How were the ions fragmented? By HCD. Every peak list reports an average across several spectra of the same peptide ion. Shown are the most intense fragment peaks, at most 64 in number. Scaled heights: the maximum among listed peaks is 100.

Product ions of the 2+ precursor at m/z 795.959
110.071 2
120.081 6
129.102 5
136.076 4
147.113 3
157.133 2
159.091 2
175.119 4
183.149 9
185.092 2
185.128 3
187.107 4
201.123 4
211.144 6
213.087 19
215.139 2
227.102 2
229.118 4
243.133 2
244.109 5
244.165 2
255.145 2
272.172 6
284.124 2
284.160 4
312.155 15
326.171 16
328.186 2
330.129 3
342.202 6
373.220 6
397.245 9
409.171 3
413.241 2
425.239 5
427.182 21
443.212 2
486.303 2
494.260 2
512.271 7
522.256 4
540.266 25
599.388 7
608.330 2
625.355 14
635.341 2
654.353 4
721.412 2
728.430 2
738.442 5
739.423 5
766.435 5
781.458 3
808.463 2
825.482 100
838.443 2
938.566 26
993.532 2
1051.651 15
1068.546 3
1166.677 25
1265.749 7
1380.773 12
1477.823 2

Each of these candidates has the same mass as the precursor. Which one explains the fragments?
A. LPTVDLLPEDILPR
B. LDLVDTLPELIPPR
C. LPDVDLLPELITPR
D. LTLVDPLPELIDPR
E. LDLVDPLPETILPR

Answer: C

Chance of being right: 0.99
Annotation:
175.119 → y1
272.172 → y2
373.220 → y3
486.303 → y4
599.388 → y5
728.430 → y6
825.482 → y7
413.241 → y7 2+
938.566 → y8
1051.651 → y9
1166.677 → y10
1265.749 → y11
1380.773 → y12
1477.823 → y13
739.423 → y13 2+
211.144 → b2
326.171 → b3
425.239 → b4
540.266 → b5
766.435 → b7
255.145 → y2-NH3
808.463 → y7-NH3
522.256 → b5-H2O
635.341 → b6-H2O
183.149 → a2
397.245 → a4
512.271 → a5
738.442 → a7
185.092 → int PD-CO
201.123 → int DL-CO
213.087 → int PD
215.139 → int IT
227.102 → int PE
229.118 → int DL
243.133 → int EL
312.155 → int PDV
328.186 → int VDL
330.129 → int DVD
342.202 → int DLL
427.182 → int PDVD
443.212 → int DVDL